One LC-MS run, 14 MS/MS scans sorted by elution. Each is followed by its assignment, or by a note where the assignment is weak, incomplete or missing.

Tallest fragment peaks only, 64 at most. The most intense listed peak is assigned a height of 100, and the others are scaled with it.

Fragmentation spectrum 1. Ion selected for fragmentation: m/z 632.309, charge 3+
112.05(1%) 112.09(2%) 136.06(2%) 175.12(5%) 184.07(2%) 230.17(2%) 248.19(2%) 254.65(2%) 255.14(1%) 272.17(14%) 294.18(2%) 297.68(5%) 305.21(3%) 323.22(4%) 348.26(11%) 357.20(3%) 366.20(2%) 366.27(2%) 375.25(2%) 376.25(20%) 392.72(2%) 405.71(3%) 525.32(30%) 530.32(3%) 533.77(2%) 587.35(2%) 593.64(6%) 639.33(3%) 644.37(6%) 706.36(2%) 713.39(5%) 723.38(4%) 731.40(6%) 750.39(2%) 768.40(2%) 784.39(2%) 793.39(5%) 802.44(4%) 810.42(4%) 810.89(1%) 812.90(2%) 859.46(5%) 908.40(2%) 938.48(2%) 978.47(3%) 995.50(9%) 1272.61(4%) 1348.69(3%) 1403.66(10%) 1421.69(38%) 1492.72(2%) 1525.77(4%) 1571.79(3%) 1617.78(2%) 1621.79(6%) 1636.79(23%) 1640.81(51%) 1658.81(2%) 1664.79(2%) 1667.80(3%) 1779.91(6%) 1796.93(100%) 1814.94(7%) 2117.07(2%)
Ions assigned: 1421.69 -> y15-H3PO4 | 525.32 -> y4 | 376.25 -> b1 | 272.17 -> y2 | 348.26 -> a1 | 995.50 -> y9-H3PO4 | 731.40 -> b6 | 644.37 -> b5 | 175.12 -> y1 | 859.46 -> b8 | 713.39 -> b6-H2O | 297.68 -> y5-H3PO4^2 | 1525.77 -> b14-H3PO4 | 802.44 -> b7 | 1272.61 -> b12-H3PO4 | 810.42 -> y7-H3PO4 | 405.71 -> y7-H3PO4^2 | 530.32 -> b3 | 305.21 -> tag ion | 533.77 -> y10-H3PO4^2 | 908.40 -> y7 | 254.65 -> y4-NH3^2 | 938.48 -> y8-H3PO4 | 587.35 -> b4 | 112.09 -> imm R-NH3 | 255.14 -> y2-NH3
Likeliest peptide: (tmtpro)-APGGGSAGQSES(ph)PRPR (98%)

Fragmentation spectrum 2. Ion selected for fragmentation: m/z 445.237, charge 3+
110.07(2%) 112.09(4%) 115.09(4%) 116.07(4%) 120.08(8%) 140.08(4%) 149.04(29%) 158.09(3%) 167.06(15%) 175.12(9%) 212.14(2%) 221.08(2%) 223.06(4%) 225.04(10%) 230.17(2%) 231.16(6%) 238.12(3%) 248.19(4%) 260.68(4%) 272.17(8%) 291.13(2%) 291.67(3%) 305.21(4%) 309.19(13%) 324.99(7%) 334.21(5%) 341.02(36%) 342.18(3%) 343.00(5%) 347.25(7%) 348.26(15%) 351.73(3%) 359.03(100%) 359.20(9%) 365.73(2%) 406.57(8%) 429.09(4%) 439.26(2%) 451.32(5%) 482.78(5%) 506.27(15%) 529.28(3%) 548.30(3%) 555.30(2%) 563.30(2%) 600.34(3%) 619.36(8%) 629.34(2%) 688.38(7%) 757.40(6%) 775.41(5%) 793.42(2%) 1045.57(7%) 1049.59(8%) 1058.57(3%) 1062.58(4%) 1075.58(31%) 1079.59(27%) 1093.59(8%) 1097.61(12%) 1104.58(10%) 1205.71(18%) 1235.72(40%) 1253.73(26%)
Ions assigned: 506.27 -> y4 | 309.19 -> b3-H3PO4^2 | 175.12 -> y1 | 359.20 -> y3 | 619.36 -> y5 | 120.08 -> imm F | 272.17 -> y2 | 688.38 -> y6-H3PO4 | 231.16 -> b1^2 | 482.78 -> b6-H3PO4^2 | 775.41 -> y7-H3PO4 | 112.09 -> imm R-NH3 | 305.21 -> tag ion | 158.09 -> y1-NH3 | 342.18 -> y3-NH3 | 365.73 -> b4-H3PO4^2 | 439.26 -> b5-H3PO4^2
Likeliest peptide: (tmtpro)-RSS(ph)LFSPR (80%); (tmtpro)-RS(ph)SLFSPR (20%)
The fragments leave the site open.

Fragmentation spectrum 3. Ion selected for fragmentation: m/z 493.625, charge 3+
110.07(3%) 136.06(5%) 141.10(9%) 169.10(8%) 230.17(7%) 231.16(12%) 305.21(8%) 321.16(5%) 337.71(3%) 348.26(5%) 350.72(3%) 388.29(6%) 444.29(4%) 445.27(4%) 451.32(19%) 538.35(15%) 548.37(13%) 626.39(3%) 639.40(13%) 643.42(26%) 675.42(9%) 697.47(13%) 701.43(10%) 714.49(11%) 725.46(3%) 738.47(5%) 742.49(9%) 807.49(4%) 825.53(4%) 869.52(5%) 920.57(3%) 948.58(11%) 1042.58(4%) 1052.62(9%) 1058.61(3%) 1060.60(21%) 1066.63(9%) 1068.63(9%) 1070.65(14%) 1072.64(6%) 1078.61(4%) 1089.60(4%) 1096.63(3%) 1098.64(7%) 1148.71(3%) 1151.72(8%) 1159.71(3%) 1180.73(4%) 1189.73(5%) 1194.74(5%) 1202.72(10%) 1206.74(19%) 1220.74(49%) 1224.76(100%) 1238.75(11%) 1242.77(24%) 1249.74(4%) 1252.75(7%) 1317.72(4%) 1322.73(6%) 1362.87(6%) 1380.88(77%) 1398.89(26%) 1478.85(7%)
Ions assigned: 643.42 -> b3-H3PO4 | 451.32 -> y1 | 538.35 -> y2 | 639.40 -> y3 | 231.16 -> b1^2 | 742.49 -> b4-H3PO4 | 305.21 -> tag ion | 1478.85 -> parent | 738.47 -> y4 | 807.49 -> y5-H3PO4 | 920.57 -> y6-H3PO4
Likeliest peptide: (tmtpro)-RIS(ph)VTSK(tmtpro) (80%); (tmtpro)-RLS(ph)VTSK(tmtpro) (10%)
Mass alone cannot separate the I and L versions.

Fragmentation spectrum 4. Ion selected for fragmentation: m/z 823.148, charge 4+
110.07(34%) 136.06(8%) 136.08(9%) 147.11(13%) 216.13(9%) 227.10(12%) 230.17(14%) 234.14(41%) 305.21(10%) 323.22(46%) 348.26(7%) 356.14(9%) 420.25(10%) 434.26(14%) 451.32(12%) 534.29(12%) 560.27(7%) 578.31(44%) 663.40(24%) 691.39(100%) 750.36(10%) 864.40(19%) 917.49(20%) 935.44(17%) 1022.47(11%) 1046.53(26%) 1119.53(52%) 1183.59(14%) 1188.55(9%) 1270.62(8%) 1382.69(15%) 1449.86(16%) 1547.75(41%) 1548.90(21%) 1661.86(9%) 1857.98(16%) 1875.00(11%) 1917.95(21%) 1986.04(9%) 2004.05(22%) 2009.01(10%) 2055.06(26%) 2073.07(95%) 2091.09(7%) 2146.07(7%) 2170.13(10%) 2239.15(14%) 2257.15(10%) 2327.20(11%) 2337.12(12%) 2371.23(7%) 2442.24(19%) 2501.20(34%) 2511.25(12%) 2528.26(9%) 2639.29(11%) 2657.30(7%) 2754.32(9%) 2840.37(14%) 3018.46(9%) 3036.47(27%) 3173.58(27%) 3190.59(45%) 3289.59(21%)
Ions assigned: 691.39 -> b4 | 578.31 -> b3 | 2501.20 -> y21-H3PO4 | 110.07 -> imm H | 1046.53 -> b7 | 663.40 -> a4 | 917.49 -> b6 | 434.26 -> b1 | 1183.59 -> b8 | 451.32 -> y1 | 305.21 -> tag ion | 2009.01 -> y17-H3PO4 | 356.14 -> internal PEE | 1270.62 -> b9 | 2146.07 -> y18-H3PO4
Likeliest peptide: (tmtpro)-ESGLPEEHSSLTQS(ph)PSANSENSVSK(tmtpro) (35%); (tmtpro)-ESGLPEEHSS(ph)LTQSPSANSENSVSK(tmtpro) (10%); (tmtpro)-ESGLPEEHSSLTQSPSANSENSVS(ph)K(tmtpro) (10%); (tmtpro)-ESGLPEEHSSLTQSPS(ph)ANSENSVSK(tmtpro) (5%)
The fragments leave the site open.

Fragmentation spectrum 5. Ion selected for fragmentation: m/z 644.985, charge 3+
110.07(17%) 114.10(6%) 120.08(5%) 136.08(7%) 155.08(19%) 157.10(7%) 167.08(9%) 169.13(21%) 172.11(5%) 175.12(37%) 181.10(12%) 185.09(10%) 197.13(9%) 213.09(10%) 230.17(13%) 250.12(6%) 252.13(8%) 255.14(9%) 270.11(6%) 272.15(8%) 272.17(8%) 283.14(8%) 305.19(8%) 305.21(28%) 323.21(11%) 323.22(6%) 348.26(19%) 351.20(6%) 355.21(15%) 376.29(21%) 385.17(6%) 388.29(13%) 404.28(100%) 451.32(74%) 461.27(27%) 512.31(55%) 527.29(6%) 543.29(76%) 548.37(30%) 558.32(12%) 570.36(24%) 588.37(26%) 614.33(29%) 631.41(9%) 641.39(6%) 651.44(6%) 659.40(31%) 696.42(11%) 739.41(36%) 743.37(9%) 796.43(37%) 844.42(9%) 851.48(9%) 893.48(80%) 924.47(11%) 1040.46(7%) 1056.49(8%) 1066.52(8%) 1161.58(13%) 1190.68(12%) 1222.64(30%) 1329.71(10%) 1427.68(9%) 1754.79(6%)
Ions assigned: 893.48 -> y9 | 543.29 -> y5 | 175.12 -> y1 | 796.43 -> y8 | 739.41 -> y7 | 305.21 -> tag ion | 461.27 -> b2-H3PO4 | 558.32 -> b3-H3PO4 | 255.14 -> y2-NH3 | 272.17 -> y2 | 272.15 -> y5^2 | 252.13 -> internal PGP | 1040.46 -> b7 | 351.20 -> internal PGPV | 385.17 -> internal PATD
Likeliest peptide: (tmtpro)-SS(ph)PPATDPGPVPSSPR (85%); (tmtpro)-S(ph)SPPATDPGPVPSSPR (10%)
The fragments leave the site open.

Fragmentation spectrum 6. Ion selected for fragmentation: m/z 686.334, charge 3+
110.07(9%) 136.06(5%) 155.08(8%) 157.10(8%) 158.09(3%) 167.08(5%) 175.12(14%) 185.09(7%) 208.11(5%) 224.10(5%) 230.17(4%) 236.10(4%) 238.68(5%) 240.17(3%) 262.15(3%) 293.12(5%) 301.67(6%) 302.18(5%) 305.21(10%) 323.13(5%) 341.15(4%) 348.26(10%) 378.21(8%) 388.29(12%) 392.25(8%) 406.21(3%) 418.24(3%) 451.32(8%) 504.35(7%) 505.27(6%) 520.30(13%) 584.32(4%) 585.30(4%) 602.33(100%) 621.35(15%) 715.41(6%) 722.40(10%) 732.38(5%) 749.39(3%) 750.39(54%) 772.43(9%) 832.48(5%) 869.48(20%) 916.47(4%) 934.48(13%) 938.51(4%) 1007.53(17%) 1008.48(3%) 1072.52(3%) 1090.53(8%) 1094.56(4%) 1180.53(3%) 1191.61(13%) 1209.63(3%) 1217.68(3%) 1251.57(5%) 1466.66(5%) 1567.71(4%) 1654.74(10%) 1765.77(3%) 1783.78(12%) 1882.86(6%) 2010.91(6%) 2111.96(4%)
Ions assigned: 602.33 -> y6 | 750.39 -> b4 | 869.48 -> y9 | 621.35 -> b3 | 175.12 -> y1 | 520.30 -> b2 | 934.48 -> b6 | 722.40 -> a4 | 305.21 -> tag ion | 772.43 -> y8 | 157.10 -> internal GV | 392.25 -> b1 | 155.08 -> internal PG | 1090.53 -> b8-H3PO4 | 185.09 -> internal PS | 715.41 -> y7 | 301.67 -> y6^2 | 505.27 -> y5 | 732.38 -> b4-H2O | 167.08 -> internal PS-H2O | 916.47 -> b6-H2O | 584.32 -> y6-H2O | 938.51 -> y10-H3PO4 | 585.30 -> y6-NH3 | 1209.63 -> y13-H3PO4 | 158.09 -> y1-NH3 | 262.15 -> y2 | 418.24 -> y4
Likeliest peptide: (tmtpro)-SQTEPSSS(ph)PGIPSGVSR (95%)

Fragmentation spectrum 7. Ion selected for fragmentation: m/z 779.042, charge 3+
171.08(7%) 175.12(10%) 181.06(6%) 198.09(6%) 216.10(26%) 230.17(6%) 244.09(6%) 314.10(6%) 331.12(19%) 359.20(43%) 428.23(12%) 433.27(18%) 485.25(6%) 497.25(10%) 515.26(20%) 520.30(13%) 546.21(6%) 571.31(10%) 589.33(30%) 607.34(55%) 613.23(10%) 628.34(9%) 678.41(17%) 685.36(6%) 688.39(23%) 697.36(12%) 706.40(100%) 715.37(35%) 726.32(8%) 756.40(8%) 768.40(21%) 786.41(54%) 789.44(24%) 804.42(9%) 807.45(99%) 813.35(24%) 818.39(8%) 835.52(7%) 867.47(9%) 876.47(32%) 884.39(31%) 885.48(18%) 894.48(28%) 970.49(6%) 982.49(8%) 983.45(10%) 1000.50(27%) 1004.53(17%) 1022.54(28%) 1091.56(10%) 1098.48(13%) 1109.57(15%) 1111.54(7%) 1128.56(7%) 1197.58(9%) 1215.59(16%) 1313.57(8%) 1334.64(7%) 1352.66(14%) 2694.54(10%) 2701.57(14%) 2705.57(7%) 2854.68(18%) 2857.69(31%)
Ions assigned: 706.40 -> b4 | 807.45 -> b5 | 607.34 -> b3 | 786.41 -> y8-H3PO4 | 359.20 -> y3 | 715.37 -> y7-H3PO4 | 876.47 -> b6-H2O | 884.39 -> y8 | 589.33 -> b3-H2O | 894.48 -> b6 | 1022.54 -> b7 | 1000.50 -> y10-H3PO4 | 216.10 -> internal SQ | 789.44 -> b5-H2O | 813.35 -> y7 | 688.39 -> b4-H2O | 515.26 -> y5-H3PO4 | 331.12 -> internal SQD | 885.48 -> y9-H3PO4 | 433.27 -> b1 | 678.41 -> a4 | 1004.53 -> b7-H2O | 1215.59 -> y12-H3PO4 | 1109.57 -> b8 | 1352.66 -> b10 | 520.30 -> b2 | 1098.48 -> y10 | 428.23 -> y4-H3PO4 | 983.45 -> y9 | 175.12 -> y1 | 1091.56 -> b8-H2O | 613.23 -> y5 | 628.34 -> y6-H3PO4 | 1313.57 -> y12 | 726.32 -> y6 | 1334.64 -> b10-H2O | 1128.56 -> y11-H3PO4 | 198.09 -> internal SQ-H2O | 244.09 -> internal QD
Likeliest peptide: (tmtpro)-QSSVTSQSQDVASLSS(ph)PSR (98%)

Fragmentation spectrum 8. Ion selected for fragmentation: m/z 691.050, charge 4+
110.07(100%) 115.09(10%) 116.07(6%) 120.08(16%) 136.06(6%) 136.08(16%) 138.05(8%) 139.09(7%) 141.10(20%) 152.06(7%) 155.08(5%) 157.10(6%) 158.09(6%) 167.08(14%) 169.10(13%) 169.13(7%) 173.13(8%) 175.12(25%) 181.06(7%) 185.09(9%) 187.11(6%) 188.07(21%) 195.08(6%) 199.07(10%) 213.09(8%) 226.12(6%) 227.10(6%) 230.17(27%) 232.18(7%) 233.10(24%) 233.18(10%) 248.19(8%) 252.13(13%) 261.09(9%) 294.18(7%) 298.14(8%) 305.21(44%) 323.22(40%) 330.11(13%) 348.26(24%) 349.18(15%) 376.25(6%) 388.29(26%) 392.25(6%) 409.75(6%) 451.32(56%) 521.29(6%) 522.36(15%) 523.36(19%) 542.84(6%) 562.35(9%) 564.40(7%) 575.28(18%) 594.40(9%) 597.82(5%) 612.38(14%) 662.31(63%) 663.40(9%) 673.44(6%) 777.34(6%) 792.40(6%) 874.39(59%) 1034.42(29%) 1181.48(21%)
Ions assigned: 110.07 -> imm H | 662.31 -> y6 | 874.39 -> y8 | 305.21 -> tag ion | 1034.42 -> y9 | 175.12 -> y1 | 1181.48 -> y10 | 575.28 -> y5 | 120.08 -> imm F | 349.18 -> y3 | 158.09 -> y1-NH3 | 777.34 -> y7
Likeliest peptide: (tmtpro)-MES(ph)VELDTPGHFC(cam)PDSPESSR (45%); (tmtpro)-MESVELDT(ph)PGHFC(cam)PDSPESSR (40%)
The fragments leave the site open.

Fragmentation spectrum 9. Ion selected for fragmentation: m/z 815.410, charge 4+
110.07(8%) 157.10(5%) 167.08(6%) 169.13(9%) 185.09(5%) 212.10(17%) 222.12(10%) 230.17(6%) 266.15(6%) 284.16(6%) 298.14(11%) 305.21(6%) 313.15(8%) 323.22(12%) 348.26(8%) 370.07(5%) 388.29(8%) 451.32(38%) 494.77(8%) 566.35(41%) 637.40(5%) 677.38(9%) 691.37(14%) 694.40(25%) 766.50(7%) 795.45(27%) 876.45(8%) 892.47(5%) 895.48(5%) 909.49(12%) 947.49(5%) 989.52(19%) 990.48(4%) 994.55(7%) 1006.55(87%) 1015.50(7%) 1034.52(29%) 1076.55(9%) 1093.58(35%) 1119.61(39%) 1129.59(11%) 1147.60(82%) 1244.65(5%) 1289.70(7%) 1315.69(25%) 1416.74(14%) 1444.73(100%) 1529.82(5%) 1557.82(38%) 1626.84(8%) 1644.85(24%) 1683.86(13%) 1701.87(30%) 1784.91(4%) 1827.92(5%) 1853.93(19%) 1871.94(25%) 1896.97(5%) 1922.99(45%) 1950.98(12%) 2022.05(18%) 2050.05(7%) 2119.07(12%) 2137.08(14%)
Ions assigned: 1444.73 -> b11 | 1006.55 -> y6 | 1147.60 -> b8 | 566.35 -> y2 | 1119.61 -> a8 | 451.32 -> y1 | 1557.82 -> b12 | 1093.58 -> y7 | 1701.87 -> b14 | 1034.52 -> b7 | 795.45 -> y4 | 1315.69 -> b10 | 1871.94 -> b16-H3PO4 | 694.40 -> y3 | 1644.85 -> b13 | 989.52 -> y6-NH3 | 212.10 -> internal PN | 691.37 -> b3 | 1416.74 -> a11 | 1683.86 -> b14-H2O | 909.49 -> y5 | 298.14 -> internal PAE | 1129.59 -> b8-H2O | 1076.55 -> y7-NH3 | 677.38 -> y3-NH3 | 494.77 -> y6-H2O^2 | 313.15 -> internal PNT | 1626.84 -> b13-H2O | 876.45 -> b5 | 1289.70 -> y9 | 266.15 -> internal PVS-H2O | 167.08 -> internal SP-H2O | 284.16 -> internal PVS | 305.21 -> tag ion | 947.49 -> b6 | 1529.82 -> a12 | 1244.65 -> b9 | 185.09 -> internal SP | 157.10 -> internal SP-CO | 892.47 -> y5-NH3 | 1784.91 -> b15-H2O
Likeliest peptide: (tmtpro)-RDDGQASIPAEISGTS(ph)PVSPNTQDK(tmtpro) (85%); (tmtpro)-RDDGQASIPAEISGT(ph)SPVSPNTQDK(tmtpro) (10%)
The fragments leave the site open.

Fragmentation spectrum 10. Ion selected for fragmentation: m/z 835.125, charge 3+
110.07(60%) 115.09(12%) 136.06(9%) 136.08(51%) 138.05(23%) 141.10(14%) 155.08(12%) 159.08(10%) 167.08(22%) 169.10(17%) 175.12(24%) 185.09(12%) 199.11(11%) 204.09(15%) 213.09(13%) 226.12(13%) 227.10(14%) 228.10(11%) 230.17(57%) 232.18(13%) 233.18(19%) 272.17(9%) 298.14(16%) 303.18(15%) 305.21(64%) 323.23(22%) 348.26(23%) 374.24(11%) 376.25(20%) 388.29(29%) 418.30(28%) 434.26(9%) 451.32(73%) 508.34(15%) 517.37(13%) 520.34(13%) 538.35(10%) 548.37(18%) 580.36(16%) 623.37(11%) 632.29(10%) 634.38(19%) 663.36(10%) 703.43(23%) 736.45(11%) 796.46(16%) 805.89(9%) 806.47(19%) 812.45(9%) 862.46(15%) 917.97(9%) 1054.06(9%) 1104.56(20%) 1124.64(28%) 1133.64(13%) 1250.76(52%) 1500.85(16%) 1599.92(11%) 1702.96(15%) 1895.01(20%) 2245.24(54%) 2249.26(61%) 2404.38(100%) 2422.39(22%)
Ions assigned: 451.32 -> y1 | 305.21 -> tag ion | 1250.76 -> b6 | 136.08 -> imm Y | 418.30 -> b1 | 703.43 -> b4 | 806.47 -> y5-H3PO4 | 634.38 -> y3-H3PO4 | 1500.85 -> b8 | 1702.96 -> y10-H3PO4 | 517.37 -> b2 | 520.34 -> y2-H3PO4 | 1599.92 -> b9 | 663.36 -> internal DK(tmtpro)D
Likeliest peptide: (tmtpro)-IVADK(tmtpro)DYSVTANS(ph)K(tmtpro) (95%); (tmtpro)-IVADK(tmtpro)DYSVT(ph)ANSK(tmtpro) (5%)
The fragments leave the site open.

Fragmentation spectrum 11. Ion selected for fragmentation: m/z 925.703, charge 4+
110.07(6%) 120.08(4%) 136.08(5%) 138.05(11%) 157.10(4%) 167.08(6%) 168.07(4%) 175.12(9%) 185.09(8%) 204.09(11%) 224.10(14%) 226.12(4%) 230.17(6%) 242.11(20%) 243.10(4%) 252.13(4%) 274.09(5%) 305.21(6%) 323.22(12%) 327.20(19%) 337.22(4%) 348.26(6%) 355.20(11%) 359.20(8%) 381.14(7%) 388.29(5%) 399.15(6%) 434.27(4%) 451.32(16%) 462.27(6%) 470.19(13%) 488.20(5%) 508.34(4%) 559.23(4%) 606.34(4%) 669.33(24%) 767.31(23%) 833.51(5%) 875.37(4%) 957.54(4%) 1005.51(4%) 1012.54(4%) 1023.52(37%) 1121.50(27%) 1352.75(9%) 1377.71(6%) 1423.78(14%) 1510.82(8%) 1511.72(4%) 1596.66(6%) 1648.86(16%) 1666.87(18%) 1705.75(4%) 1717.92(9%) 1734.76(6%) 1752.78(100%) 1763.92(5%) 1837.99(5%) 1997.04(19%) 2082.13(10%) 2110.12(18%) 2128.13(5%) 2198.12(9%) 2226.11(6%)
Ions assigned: 1023.52 -> y11-H3PO4 | 1121.50 -> y11 | 669.33 -> y7-H3PO4 | 767.31 -> y7 | 242.11 -> internal PSG | 224.10 -> internal PSG-H2O | 355.20 -> internal GLPS | 175.12 -> y1 | 359.20 -> y3 | 305.21 -> tag ion | 1377.71 -> y15-H3PO4 | 110.07 -> imm H | 462.27 -> internal PPPGL | 252.13 -> internal PPG
Likeliest peptide: (tmtpro)-LNNLSPASHLASSS(ph)PPPGLPSGLPSGLPSGS(ph)PSR (20%); (tmtpro)-LNNLSPAS(ph)HLASSSPPPGLPSGLPSGLPSGS(ph)PSR (15%); (tmtpro)-LNNLSPASHLAS(ph)SSPPPGLPSGLPSGLPSGS(ph)PSR (5%); (tmtpro)-LNNLSPASHLASS(ph)SPPPGLPSGLPSGLPSGS(ph)PSR (5%)
The fragments leave the site open.

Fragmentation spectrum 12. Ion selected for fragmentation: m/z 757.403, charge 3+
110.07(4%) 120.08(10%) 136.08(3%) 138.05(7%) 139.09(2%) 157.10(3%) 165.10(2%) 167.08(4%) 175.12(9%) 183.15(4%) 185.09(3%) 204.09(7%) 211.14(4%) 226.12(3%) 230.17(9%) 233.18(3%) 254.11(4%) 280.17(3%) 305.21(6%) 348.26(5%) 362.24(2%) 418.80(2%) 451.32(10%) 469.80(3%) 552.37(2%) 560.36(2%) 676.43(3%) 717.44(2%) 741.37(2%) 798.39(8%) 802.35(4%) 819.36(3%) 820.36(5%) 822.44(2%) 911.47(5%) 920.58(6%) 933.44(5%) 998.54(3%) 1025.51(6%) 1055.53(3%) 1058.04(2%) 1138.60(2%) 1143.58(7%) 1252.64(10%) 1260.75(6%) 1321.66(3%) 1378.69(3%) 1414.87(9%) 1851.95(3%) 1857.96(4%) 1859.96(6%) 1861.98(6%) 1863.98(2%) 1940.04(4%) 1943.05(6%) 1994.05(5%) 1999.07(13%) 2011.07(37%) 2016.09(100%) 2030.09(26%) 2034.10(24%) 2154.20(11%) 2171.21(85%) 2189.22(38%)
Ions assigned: 120.08 -> imm F | 1252.64 -> y12 | 175.12 -> y1 | 798.39 -> y7 | 920.58 -> b4-H3PO4 | 305.21 -> tag ion | 1025.51 -> y9 | 911.47 -> y8 | 1378.69 -> y14-H3PO4 | 1321.66 -> y13-H3PO4 | 1138.60 -> y10 | 822.44 -> b11^2 | 741.37 -> y6 | 362.24 -> b1
Likeliest peptide: (tmtpro)-GK(tmtpro)GS(ph)GGLNLGNFFASR (90%)

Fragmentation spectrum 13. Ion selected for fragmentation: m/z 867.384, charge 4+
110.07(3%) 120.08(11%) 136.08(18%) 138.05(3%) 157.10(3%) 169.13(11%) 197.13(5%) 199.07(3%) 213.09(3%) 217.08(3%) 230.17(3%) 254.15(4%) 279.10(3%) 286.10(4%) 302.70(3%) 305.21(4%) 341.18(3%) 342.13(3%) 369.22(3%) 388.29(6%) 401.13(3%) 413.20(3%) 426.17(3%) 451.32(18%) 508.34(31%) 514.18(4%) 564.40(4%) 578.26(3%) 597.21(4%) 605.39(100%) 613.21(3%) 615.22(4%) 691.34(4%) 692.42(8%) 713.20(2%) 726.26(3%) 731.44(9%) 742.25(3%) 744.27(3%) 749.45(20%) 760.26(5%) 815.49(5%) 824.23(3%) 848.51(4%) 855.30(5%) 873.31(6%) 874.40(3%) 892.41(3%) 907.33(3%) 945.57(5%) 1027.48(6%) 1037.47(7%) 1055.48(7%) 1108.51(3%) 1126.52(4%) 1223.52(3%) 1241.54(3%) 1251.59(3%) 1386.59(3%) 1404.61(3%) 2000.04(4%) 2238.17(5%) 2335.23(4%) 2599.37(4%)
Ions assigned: 605.39 -> y3 | 508.34 -> y2 | 749.45 -> y5 | 451.32 -> y1 | 136.08 -> imm Y | 120.08 -> imm F | 169.13 -> internal PV-CO | 731.44 -> y5-H2O | 692.42 -> y4 | 873.31 -> b8-H3PO4 | 945.57 -> y7 | 197.13 -> internal PV | 305.21 -> tag ion | 2000.04 -> y17 | 615.22 -> b6-H3PO4 | 691.34 -> internal PEDVHL | 254.15 -> internal PVG | 848.51 -> y6 | 514.18 -> b5-H3PO4 | 110.07 -> imm H | 341.18 -> internal PVGS | 279.10 -> internal YD | 342.13 -> internal PED | 578.26 -> internal PEDVH | 199.07 -> internal SE-H2O | 744.27 -> b7-H3PO4 | 157.10 -> internal VG | 426.17 -> internal FYD | 217.08 -> internal SE | 824.23 -> b7-H2O | 713.20 -> b6
Likeliest peptide: (ac)-ASES(ph)DTEEFYDAPEDVHLGGSYPVGSPGK(tmtpro) (50%); (ac)-AS(ph)ESDTEEFYDAPEDVHLGGSYPVGSPGK(tmtpro) (30%); (ac)-ASESDT(ph)EEFYDAPEDVHLGGSYPVGSPGK(tmtpro) (10%)
The fragments leave the site open.

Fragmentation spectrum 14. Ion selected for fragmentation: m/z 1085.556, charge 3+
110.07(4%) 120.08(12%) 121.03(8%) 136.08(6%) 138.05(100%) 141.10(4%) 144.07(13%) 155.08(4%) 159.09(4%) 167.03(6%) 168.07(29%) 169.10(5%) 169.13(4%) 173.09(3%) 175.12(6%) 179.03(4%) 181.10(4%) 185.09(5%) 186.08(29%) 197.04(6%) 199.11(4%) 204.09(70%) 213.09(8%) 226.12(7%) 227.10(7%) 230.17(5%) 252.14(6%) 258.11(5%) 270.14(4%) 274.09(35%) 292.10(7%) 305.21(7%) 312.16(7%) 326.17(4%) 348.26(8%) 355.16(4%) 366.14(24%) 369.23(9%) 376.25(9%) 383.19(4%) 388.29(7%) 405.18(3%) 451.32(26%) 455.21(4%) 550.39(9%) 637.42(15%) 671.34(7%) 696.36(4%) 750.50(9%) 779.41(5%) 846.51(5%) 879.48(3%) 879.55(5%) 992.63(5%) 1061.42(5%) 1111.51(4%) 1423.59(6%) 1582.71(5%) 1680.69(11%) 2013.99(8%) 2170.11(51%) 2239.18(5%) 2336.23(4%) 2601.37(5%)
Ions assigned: 451.32 -> y1 | 637.42 -> y3 | 120.08 -> imm F | 1680.69 -> b12 | 750.50 -> y4 | 376.25 -> b1 | 550.39 -> y2 | 348.26 -> a1 | 305.21 -> tag ion | 1423.59 -> b10 | 879.55 -> y5 | 992.63 -> y6 | 1582.71 -> b12-H3PO4 | 1061.42 -> b7
Likeliest peptide: (tmtpro)-AM(ox)S(ph)QDGASQFQEVILQELELSVK(tmtpro) (75%); (tmtpro)-AM(ox)SQDGAS(ph)QFQEVILQELELSVK(tmtpro) (15%)
The fragments leave the site open.

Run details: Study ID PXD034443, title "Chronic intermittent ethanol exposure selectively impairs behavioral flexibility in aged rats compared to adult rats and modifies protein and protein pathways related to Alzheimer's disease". Sample: Rattus norvegicus. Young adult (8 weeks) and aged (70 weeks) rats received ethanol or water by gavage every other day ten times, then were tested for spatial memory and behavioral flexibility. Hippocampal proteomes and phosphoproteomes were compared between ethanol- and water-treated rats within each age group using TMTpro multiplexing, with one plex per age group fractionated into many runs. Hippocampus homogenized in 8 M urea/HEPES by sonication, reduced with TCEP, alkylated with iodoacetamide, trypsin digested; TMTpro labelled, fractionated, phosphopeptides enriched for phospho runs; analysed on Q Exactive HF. Sample details: material: hippocampus; time: aged (70 weeks old at start); extract: phosphopeptide enrichment; tmt mix: ethanol gavage and water gavage rats; fraction: 4. The digesting enzyme was trypsin. Recorded on Q Exactive HF.